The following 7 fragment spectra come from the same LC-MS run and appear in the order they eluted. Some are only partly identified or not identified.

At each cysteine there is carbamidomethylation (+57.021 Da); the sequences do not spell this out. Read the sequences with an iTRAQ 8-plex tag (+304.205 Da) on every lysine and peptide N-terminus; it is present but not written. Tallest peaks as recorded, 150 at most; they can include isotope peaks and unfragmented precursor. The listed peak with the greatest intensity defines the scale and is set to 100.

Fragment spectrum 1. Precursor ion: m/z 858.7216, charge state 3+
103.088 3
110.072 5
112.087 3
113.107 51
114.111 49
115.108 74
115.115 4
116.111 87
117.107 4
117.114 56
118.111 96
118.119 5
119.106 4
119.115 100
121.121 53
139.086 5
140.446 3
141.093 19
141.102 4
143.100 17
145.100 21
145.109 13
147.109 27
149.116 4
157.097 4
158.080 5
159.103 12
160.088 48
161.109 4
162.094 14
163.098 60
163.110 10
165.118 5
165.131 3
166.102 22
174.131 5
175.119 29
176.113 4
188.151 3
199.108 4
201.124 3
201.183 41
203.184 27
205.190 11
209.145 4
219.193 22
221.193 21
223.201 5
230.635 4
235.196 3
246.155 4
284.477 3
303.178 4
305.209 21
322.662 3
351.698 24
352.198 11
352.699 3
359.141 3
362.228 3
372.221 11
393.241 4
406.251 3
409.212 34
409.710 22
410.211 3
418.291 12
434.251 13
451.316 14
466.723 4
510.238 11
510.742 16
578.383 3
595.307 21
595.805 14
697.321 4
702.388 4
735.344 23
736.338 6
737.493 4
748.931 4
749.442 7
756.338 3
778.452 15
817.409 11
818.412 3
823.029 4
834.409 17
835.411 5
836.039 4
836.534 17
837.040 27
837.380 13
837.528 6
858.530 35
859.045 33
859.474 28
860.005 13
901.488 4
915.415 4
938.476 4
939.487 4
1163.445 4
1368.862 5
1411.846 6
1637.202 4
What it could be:
- EGEDVPTCVM(ox)DSN(deam)DLERER selected as M+2 | 0.60
- other | 0.40
Explained peaks: {"175.119": "y1+ +R", "230.635": "y3++ +RE", "702.388": "y5+ +LE", "351.698": "y5++", "817.409": "y6+ +D", "409.212": "y6++", "466.723": "y7++ +N(deam)", "510.238": "y8++ +S", "434.251": "b1+ +E", "735.344": "b4+ +GED", "834.409": "b5+ +V", "915.415": "y7-NH3+", "112.087": "R-NH3 immonium", "305.209": "intact tag", "113.107": "reporter", "114.111": "reporter", "115.108": "reporter", "115.115": "reporter", "116.111": "reporter", "117.107": "reporter", "117.114": "reporter", "118.111": "reporter", "118.119": "reporter", "119.106": "reporter", "119.115": "reporter", "121.121": "reporter", "352.198": "y5++ 13C", "352.699": "y5++ 13C2", "409.710": "y6++ 13C", "410.211": "y6++ 13C2", "510.742": "y8++ 13C", "818.412": "y6+ 13C", "835.411": "b5+ 13C"}

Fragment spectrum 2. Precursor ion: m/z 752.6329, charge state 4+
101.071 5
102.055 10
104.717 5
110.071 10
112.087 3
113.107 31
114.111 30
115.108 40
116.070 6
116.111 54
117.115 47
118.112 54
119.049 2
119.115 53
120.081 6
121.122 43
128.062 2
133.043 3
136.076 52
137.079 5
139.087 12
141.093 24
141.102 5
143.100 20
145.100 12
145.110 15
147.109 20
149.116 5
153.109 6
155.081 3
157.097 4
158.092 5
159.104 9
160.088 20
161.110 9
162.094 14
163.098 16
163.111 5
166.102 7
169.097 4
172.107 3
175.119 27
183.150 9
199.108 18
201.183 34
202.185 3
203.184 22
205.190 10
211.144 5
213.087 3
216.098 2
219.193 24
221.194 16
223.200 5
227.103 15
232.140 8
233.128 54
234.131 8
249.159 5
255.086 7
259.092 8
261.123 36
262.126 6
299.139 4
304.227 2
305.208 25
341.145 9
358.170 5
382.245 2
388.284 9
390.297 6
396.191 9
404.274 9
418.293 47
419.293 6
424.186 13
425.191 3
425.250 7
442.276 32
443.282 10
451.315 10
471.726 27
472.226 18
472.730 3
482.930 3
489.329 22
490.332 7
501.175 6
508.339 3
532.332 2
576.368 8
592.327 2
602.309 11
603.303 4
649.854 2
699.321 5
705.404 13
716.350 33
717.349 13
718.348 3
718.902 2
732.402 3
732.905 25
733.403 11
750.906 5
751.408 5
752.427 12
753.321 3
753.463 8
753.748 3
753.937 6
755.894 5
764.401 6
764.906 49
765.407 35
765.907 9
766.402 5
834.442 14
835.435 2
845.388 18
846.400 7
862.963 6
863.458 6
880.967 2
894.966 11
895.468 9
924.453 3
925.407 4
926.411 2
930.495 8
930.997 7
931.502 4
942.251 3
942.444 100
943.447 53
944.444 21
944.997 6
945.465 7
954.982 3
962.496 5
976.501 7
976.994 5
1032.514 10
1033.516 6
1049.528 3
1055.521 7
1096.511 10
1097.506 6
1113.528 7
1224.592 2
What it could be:
- LASEEM(ox)DKPYYIPENCPIGR selected as M+1 | 0.99
Intensity explained: 67%; Backbone bonds with an ion: 16 of 19
Explained peaks: {"175.119": "y1+ +R", "232.140": "y2+ +G", "442.276": "y4+ +PI", "602.309": "y5+ +C", "716.350": "y6+ +N", "845.388": "y7+ +E", "942.444": "y8+ +P", "471.726": "y8++", "1055.521": "y9+ +I", "418.293": "b1+ +L", "489.329": "b2+ +A", "576.368": "b3+ +S", "705.404": "b4+ +E", "834.442": "b5+ +E", "1096.511": "b7+ +M(ox)D", "764.906": "b8++ +K", "894.966": "b10++ +PY", "976.501": "b11++ +Y", "158.092": "y1-NH3+", "425.250": "y4-NH3+", "699.321": "y6-NH3+", "924.453": "y8-H2O+", "925.407": "y8-NH3+", "1032.514": "b7-CH4SO+", "755.894": "b8-H2O++", "390.297": "a1+", "183.150": "internal-IP-CO", "199.108": "internal-PE-CO", "211.144": "internal-IP", "227.103": "internal-PE", "233.128": "internal-PY-CO", "259.092": "internal-EE", "261.123": "internal-PY", "341.145": "internal-PEN", "424.186": "internal-PYY", "501.175": "internal-PENC", "102.055": "E immonium", "112.087": "R-NH3 immonium", "133.043": "C(cam) immonium", "136.076": "Y immonium", "113.107": "reporter", "114.111": "reporter", "115.108": "reporter", "116.111": "reporter", "117.115": "reporter", "118.112": "reporter", "119.115": "reporter", "121.122": "reporter", "137.079": "Y immonium 13C", "234.131": "internal-PY-CO 13C", "262.126": "internal-PY 13C", "419.293": "b1+ 13C", "425.191": "internal-PYY 13C", "443.282": "y4+ 13C", "472.226": "y8++ 13C", "472.730": "y8++ 13C2", "490.332": "b2+ 13C", "717.349": "y6+ 13C", "718.348": "y6+ 13C2", "765.407": "b8++ 13C", "765.907": "b8++ 13C2", "895.468": "b10++ 13C", "926.411": "y8-NH3+ 13C", "943.447": "y8+ 13C", "944.444": "y8+ 13C2", "976.994": "b11++ 13C", "1033.516": "b7-CH4SO+ 13C", "1097.506": "b7+ 13C"}

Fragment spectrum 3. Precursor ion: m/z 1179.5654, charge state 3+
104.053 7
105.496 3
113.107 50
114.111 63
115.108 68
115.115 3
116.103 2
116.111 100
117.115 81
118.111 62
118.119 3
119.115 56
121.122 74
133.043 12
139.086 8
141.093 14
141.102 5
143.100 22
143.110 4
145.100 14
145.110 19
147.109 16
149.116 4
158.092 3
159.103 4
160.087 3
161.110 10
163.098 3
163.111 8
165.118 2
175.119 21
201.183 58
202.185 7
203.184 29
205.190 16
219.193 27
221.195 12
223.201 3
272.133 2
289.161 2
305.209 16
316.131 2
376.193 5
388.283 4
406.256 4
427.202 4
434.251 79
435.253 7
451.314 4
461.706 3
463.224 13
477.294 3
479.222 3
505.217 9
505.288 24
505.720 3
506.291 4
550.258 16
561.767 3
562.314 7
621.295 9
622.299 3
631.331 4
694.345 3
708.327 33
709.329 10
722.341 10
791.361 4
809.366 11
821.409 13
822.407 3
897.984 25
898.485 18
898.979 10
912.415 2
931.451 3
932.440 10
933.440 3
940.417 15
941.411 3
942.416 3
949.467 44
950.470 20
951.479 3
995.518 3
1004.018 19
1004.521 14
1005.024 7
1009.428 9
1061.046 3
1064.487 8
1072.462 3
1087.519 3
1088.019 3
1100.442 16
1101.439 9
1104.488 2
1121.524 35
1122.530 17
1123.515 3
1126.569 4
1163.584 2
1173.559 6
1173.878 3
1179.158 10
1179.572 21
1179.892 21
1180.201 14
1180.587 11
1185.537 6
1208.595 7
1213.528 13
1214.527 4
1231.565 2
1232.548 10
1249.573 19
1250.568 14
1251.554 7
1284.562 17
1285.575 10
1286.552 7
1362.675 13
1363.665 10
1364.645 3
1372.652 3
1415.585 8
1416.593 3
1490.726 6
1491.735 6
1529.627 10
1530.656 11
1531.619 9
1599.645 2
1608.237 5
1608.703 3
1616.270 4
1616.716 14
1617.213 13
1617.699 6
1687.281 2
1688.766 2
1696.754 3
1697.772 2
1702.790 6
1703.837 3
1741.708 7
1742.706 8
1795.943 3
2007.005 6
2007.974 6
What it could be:
- EAGCSMCLAMNPDKLQGDQISASSSNR selected as M+1 | 0.99
Intensity explained: 70%; Backbone bonds with an ion: 25 of 26
Explained peaks: {"175.119": "y1+ +R", "289.161": "y2+ +N", "376.193": "y3+ +S", "463.224": "y4+ +S", "550.258": "y5+ +S", "621.295": "y6+ +A", "708.327": "y7+ +S", "821.409": "y8+ +I", "949.467": "y9+ +Q", "1064.487": "y10+ +D", "1121.524": "y11+ +G", "1249.573": "y12+ +Q", "1362.675": "y13+ +L", "897.984": "y14++ +K", "2007.005": "y16+ +PD", "1004.018": "y16++", "1061.046": "y17++ +N", "1126.569": "y18++ +M", "434.251": "b1+ +E", "505.288": "b2+ +A", "562.314": "b3+ +G", "722.341": "b4+ +C", "809.366": "b5+ +S", "940.417": "b6+ +M", "1100.442": "b7+ +C", "1213.528": "b8+ +L", "1284.562": "b9+ +A", "1415.585": "b10+ +M", "1529.627": "b11+ +N", "1741.708": "b13+ +PD", "1087.519": "b14++ +K", "158.092": "y1-NH3+", "272.133": "y2-NH3+", "931.451": "y9-H2O+", "932.440": "y9-NH3+", "1104.488": "y11-NH3+", "1231.565": "y12-H2O+", "1232.548": "y12-NH3+", "995.518": "y16-NH3++", "791.361": "b5-H2O+", "1608.703": "b12-H2O+", "406.256": "a1+", "477.294": "a2+", "694.345": "a4+", "912.415": "a6+", "1185.537": "a8+", "1173.559": "precursor-NH3+++", "104.053": "M immonium", "133.043": "C(cam) immonium", "305.209": "intact tag", "113.107": "reporter", "114.111": "reporter", "115.108": "reporter", "115.115": "reporter", "116.103": "reporter", "116.111": "reporter", "117.115": "reporter", "118.111": "reporter", "118.119": "reporter", "119.115": "reporter", "121.122": "reporter", "435.253": "b1+ 13C", "506.291": "b2+ 13C", "622.299": "y6+ 13C", "709.329": "y7+ 13C", "822.407": "y8+ 13C", "898.485": "y14++ 13C", "898.979": "y14++ 13C2", "933.440": "y9-NH3+ 13C", "950.470": "y9+ 13C", "951.479": "y9+ 13C2", "1004.521": "y16++ 13C", "1005.024": "y16++ 13C2", "1088.019": "b14++ 13C", "1101.439": "b7+ 13C", "1122.530": "y11+ 13C", "1214.527": "b8+ 13C", "1250.568": "y12+ 13C", "1285.575": "b9+ 13C", "1416.593": "b10+ 13C", "1742.706": "b13+ 13C"}

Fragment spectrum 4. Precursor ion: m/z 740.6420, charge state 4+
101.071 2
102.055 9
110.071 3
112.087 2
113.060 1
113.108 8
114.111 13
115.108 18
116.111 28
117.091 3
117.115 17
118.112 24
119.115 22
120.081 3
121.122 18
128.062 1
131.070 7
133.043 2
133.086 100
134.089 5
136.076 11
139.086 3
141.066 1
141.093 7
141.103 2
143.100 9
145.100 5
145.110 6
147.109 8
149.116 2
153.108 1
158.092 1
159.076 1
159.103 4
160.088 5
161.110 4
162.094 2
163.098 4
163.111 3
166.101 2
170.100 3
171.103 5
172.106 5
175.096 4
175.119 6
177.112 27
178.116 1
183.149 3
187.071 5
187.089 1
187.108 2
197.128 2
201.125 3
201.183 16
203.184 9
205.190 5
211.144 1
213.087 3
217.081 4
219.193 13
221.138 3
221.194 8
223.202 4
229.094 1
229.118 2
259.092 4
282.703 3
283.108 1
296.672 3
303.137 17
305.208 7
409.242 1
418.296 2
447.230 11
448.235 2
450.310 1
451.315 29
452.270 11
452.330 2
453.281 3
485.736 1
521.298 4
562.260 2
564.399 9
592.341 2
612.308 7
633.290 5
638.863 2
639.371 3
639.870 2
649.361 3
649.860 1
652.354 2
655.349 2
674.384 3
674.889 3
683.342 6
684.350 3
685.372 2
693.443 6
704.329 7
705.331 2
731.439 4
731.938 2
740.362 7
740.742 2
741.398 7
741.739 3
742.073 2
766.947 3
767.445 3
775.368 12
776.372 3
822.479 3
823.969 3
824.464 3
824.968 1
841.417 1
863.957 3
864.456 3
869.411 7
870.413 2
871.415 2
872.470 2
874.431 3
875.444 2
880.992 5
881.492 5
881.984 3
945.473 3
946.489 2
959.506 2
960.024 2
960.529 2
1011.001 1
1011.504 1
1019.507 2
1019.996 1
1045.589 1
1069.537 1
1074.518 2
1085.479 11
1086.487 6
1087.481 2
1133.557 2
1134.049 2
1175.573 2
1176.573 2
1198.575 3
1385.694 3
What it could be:
- FCAGETDINNASRPISVEELK selected as M+1 | 0.99
Intensity explained: 39%; Backbone bonds with an ion: 13 of 20
Explained peaks: {"451.315": "y1+ +K", "564.399": "y2+ +L", "282.703": "y2++", "693.443": "y3+ +E", "822.479": "y4+ +E", "731.439": "y10++", "766.947": "y11++ +A", "823.969": "y12++ +N", "880.992": "y13++ +N", "612.308": "b2+ +FC", "683.342": "b3+ +A", "869.411": "b5+ +GE", "1085.479": "b7+ +TD", "1198.575": "b8+ +I", "1019.507": "b16++", "1133.557": "b18++ +VE", "452.270": "y5-H2O++", "872.470": "y13-NH3++", "1011.001": "b16-NH3++", "655.349": "a3+", "841.417": "a5+", "102.055": "E immonium", "112.087": "R-NH3 immonium", "133.043": "C(cam) immonium", "305.208": "intact tag", "113.108": "reporter", "114.111": "reporter", "115.108": "reporter", "116.111": "reporter", "117.115": "reporter", "118.112": "reporter", "119.115": "reporter", "121.122": "reporter", "684.350": "b3+ 13C", "731.938": "y10++ 13C", "767.445": "y11++ 13C", "824.464": "y12++ 13C", "824.968": "y12++ 13C2", "870.413": "b5+ 13C", "871.415": "b5+ 13C2", "881.492": "y13++ 13C", "1011.504": "b16-NH3++ 13C", "1086.487": "b7+ 13C", "1087.481": "b7+ 13C2", "1134.049": "b18++ 13C"}

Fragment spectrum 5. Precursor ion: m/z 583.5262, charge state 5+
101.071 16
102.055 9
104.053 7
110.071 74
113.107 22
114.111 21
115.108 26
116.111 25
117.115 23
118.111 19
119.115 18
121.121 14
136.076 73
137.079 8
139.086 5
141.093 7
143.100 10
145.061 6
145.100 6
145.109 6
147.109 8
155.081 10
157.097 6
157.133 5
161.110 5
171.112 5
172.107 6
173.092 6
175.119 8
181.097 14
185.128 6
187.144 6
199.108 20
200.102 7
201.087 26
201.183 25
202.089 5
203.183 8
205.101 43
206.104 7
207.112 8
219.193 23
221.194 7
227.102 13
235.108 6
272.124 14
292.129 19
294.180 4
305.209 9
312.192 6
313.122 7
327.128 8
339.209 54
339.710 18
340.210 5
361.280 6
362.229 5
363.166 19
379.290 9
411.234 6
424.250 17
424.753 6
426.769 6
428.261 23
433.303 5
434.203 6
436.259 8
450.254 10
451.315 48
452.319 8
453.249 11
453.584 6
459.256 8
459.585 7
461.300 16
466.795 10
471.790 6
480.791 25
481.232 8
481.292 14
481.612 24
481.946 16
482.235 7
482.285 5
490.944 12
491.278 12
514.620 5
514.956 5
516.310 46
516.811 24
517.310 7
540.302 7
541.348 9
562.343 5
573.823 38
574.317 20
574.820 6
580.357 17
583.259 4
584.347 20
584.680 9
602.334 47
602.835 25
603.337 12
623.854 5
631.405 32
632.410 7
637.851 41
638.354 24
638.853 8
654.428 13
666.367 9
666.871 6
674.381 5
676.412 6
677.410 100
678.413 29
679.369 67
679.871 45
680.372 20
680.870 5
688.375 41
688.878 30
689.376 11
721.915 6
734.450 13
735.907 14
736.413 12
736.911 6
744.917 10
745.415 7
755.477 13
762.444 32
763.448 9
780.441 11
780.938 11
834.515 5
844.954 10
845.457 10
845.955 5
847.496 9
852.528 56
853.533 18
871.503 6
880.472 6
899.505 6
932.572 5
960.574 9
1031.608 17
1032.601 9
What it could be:
- RVEASIAN(deam)GATIAEAYQAIPEK selected as M+2 | 0.70
- other | 0.30
Explained peaks: {"451.315": "y1+ +K", "580.357": "y2+ +E", "677.410": "y3+ +P", "339.209": "y3++", "847.496": "b5+", "424.250": "b5++", "960.574": "b6+ +I", "480.791": "b6++", "1031.608": "b7+ +A", "516.310": "b7++", "573.823": "b8++ +N(deam)", "602.334": "b9++ +G", "637.851": "b10++ +A", "688.375": "b11++ +T", "744.917": "b12++ +I", "780.441": "b13++ +A", "844.954": "b14++ +E", "880.472": "b15++ +A", "433.303": "y1-H2O+", "562.343": "y2-H2O+", "471.790": "b6-H2O++", "679.369": "b11-H2O++", "735.907": "b12-H2O++", "155.081": "internal-AT-H2O", "157.133": "internal-IA-CO", "172.107": "internal-QA-CO", "173.092": "internal-AT", "185.128": "internal-IA", "199.108": "internal-PE-CO", "200.102": "internal-QA", "201.087": "internal-EA", "207.112": "internal-AY-CO", "227.102": "internal-PE", "235.108": "internal-AY", "272.124": "internal-AEA", "292.129": "internal-YQ", "363.166": "internal-AYQ", "434.203": "internal-AYQA", "101.071": "Q immonium", "102.055": "E immonium", "136.076": "Y immonium", "305.209": "intact tag", "113.107": "reporter", "114.111": "reporter", "115.108": "reporter", "116.111": "reporter", "117.115": "reporter", "118.111": "reporter", "119.115": "reporter", "121.121": "reporter", "137.079": "Y immonium 13C", "202.089": "internal-EA 13C", "339.710": "y3++ 13C", "340.210": "y3++ 13C2", "424.753": "b5++ 13C", "452.319": "y1+ 13C", "481.292": "b6++ 13C", "516.811": "b7++ 13C", "517.310": "b7++ 13C2", "602.835": "b9++ 13C", "603.337": "b9++ 13C2", "638.354": "b10++ 13C", "638.853": "b10++ 13C2", "678.413": "y3+ 13C", "679.871": "b11-H2O++ 13C", "680.372": "b11-H2O++ 13C2", "680.870": "b11-H2O++ 13C3", "688.878": "b11++ 13C", "689.376": "b11++ 13C2", "736.413": "b12-H2O++ 13C", "736.911": "b12-H2O++ 13C2", "745.415": "b12++ 13C", "780.938": "b13++ 13C", "845.457": "b14++ 13C", "845.955": "b14++ 13C2"}

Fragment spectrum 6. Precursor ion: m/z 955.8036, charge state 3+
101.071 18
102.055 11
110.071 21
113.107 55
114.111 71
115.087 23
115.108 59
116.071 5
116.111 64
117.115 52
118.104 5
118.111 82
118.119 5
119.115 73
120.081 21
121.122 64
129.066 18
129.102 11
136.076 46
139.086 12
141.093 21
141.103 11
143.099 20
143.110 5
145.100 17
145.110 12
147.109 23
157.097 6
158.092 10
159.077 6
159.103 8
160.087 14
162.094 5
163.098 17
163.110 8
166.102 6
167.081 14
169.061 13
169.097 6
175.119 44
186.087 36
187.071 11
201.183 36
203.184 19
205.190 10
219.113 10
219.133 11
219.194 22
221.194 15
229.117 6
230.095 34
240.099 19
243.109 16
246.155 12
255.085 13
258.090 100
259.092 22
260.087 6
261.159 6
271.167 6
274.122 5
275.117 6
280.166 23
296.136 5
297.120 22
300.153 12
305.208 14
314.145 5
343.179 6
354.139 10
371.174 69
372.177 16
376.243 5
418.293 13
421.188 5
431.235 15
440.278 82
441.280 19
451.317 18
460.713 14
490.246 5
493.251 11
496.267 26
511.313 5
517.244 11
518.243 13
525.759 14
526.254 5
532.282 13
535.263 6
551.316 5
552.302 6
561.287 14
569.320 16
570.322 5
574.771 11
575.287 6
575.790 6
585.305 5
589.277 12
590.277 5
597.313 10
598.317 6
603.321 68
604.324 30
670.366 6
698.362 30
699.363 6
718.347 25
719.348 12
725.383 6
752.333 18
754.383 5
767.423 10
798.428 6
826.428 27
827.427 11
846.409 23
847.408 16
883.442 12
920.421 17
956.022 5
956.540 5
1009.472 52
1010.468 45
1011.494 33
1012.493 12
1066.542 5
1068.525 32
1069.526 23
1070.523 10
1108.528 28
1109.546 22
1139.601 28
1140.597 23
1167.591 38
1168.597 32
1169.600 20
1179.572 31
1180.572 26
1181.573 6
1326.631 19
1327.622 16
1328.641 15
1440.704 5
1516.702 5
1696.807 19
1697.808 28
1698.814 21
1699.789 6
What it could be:
- TYEQGQGVPCLFAVYQDATGQAR selected as M+2 | 0.99
Intensity explained: 57%; Backbone bonds with an ion: 18 of 22
Explained peaks: {"175.119": "y1+ +R", "246.155": "y2+ +A", "431.235": "y4+ +GQ", "532.282": "y5+ +T", "603.321": "y6+ +A", "718.347": "y7+ +D", "846.409": "y8+ +Q", "1009.472": "y9+ +Y", "1108.528": "y10+ +V", "1179.572": "y11+ +A", "1326.631": "y12+ +F", "1696.807": "y15+ +PCL", "569.320": "b2+ +TY", "698.362": "b3+ +E", "826.428": "b4+ +Q", "883.442": "b5+ +G", "1011.494": "b6+ +Q", "1068.525": "b7+ +G", "1167.591": "b8+ +V", "158.092": "y1-NH3+", "585.305": "y6-H2O+", "551.316": "b2-H2O+", "670.366": "a3+", "798.428": "a4+", "1139.601": "a8+", "243.109": "internal-GQG", "314.145": "internal-QGQ", "371.174": "internal-PCL", "421.188": "internal-CLF", "518.243": "internal-PCLF", "589.277": "internal-PCLFA", "101.071": "Q immonium", "102.055": "E immonium", "136.076": "Y immonium", "113.107": "reporter", "114.111": "reporter", "115.108": "reporter", "116.111": "reporter", "117.115": "reporter", "118.104": "reporter", "118.111": "reporter", "118.119": "reporter", "119.115": "reporter", "121.122": "reporter", "372.177": "internal-PCL 13C", "570.322": "b2+ 13C", "590.277": "internal-PCLFA 13C", "604.324": "y6+ 13C", "699.363": "b3+ 13C", "719.348": "y7+ 13C", "827.427": "b4+ 13C", "847.408": "y8+ 13C", "1010.468": "y9+ 13C", "1012.493": "b6+ 13C", "1069.526": "b7+ 13C", "1070.523": "b7+ 13C2", "1140.597": "a8+ 13C", "1168.597": "b8+ 13C", "1169.600": "b8+ 13C2", "1180.572": "y11+ 13C", "1181.573": "y11+ 13C2", "1697.808": "y15+ 13C", "1698.814": "y15+ 13C2"}

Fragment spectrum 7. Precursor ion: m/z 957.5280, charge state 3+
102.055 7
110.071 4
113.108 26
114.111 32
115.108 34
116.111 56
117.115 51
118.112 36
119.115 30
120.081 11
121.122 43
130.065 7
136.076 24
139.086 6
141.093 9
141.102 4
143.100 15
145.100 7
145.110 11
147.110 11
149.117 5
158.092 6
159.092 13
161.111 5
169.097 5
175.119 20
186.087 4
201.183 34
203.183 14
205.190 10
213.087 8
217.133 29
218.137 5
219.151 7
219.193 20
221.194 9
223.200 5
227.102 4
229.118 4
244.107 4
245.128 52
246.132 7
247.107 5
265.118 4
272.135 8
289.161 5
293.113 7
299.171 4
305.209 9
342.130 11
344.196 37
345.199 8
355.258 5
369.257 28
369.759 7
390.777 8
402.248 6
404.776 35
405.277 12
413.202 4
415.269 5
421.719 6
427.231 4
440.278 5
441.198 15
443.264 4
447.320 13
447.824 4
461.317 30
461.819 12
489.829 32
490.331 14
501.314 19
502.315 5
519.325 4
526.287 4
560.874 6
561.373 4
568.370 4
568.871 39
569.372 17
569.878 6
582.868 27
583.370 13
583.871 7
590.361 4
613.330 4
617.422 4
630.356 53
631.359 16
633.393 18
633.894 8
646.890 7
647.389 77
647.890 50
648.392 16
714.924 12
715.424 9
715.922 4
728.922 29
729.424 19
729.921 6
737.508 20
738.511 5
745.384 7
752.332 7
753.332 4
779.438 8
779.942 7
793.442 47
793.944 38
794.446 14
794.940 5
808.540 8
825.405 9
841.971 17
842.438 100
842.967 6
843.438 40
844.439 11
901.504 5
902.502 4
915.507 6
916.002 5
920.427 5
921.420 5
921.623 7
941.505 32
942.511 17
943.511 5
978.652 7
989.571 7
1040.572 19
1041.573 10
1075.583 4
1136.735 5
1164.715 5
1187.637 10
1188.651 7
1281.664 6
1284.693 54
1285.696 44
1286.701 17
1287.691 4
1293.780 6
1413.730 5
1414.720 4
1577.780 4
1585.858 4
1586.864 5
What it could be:
- KALGWEYEPFVVPDEVLNR selected as M+1 | 0.99
Intensity explained: 78%; Backbone bonds with an ion: 18 of 18
Explained peaks: {"175.119": "y1+ +R", "289.161": "y2+ +N", "402.248": "y3+ +L", "501.314": "y4+ +V", "630.356": "y5+ +E", "745.384": "y6+ +D", "842.438": "y7+ +P", "421.719": "y7++", "941.505": "y8+ +V", "1040.572": "y9+ +V", "1187.637": "y10+ +F", "1284.693": "y11+ +P", "1413.730": "y12+ +E", "737.508": "b1+ +K", "369.257": "b1++", "808.540": "b2+ +A", "404.776": "b2++", "921.623": "b3+ +L", "461.317": "b3++", "978.652": "b4+ +G", "489.829": "b4++", "1164.715": "b5+ +W", "582.868": "b5++", "1293.780": "b6+ +E", "647.389": "b6++", "728.922": "b7++ +Y", "1585.858": "b8+ +E", "793.442": "b8++", "841.971": "b9++ +P", "915.507": "b10++ +F", "158.092": "y1-NH3+", "272.135": "y2-NH3+", "613.330": "y5-NH3+", "825.405": "y7-NH3+", "413.202": "y7-NH3++", "1136.735": "a5+", "213.087": "internal-PD", "217.133": "internal-PF-CO", "227.102": "internal-EP", "229.118": "internal-EV", "244.107": "internal-GW", "245.128": "internal-PF", "265.118": "internal-EY-CO", "293.113": "internal-EY", "342.130": "internal-PDE", "344.196": "internal-PFV", "441.198": "internal-VPDE", "443.264": "internal-PFVV", "102.055": "E immonium", "136.076": "Y immonium", "159.092": "W immonium", "305.209": "intact tag", "113.108": "reporter", "114.111": "reporter", "115.108": "reporter", "116.111": "reporter", "117.115": "reporter", "118.112": "reporter", "119.115": "reporter", "121.122": "reporter", "218.137": "internal-PF-CO 13C", "246.132": "internal-PF 13C", "345.199": "internal-PFV 13C", "369.759": "b1++ 13C", "405.277": "b2++ 13C", "461.819": "b3++ 13C", "490.331": "b4++ 13C", "502.315": "y4+ 13C", "583.370": "b5++ 13C", "583.871": "b5++ 13C2", "631.359": "y5+ 13C", "647.890": "b6++ 13C", "648.392": "b6++ 13C2", "729.424": "b7++ 13C", "729.921": "b7++ 13C2", "738.511": "b1+ 13C", "793.944": "b8++ 13C", "794.446": "b8++ 13C2", "794.940": "b8++ 13C3", "843.438": "y7+ 13C", "844.439": "y7+ 13C2", "916.002": "b10++ 13C", "942.511": "y8+ 13C", "943.511": "y8+ 13C2", "1041.573": "y9+ 13C", "1285.696": "y11+ 13C", "1286.701": "y11+ 13C2", "1586.864": "b8+ 13C"}

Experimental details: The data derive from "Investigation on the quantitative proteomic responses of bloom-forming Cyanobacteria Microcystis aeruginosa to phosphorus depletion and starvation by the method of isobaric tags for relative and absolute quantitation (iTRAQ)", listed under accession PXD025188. Sample origin: Microcystis aeruginosa. Cells ground in liquid nitrogen, TCA/acetone precipitation, SDT lysis, FASP trypsin digestion, 8-plex iTRAQ labelling, pooled, SCX fractionation into 15 fractions, C18 nanoLC-MS/MS (60 min) on Q Exactive, positive mode, top-10 HCD. Sample details: strain: FACHB-905; material: cells; medium: BG-11 with varied phosphorus; time: 7 days; mixed conditions: phosphorus 5.4 mg/L (2 replicates), 0.054 mg/L (3 replicates), 0 mg/L (3 replicates); fraction: SCX fraction 10. Digest: trypsin. Instrument used: Q Exactive HF. Fragmentation used: HCD.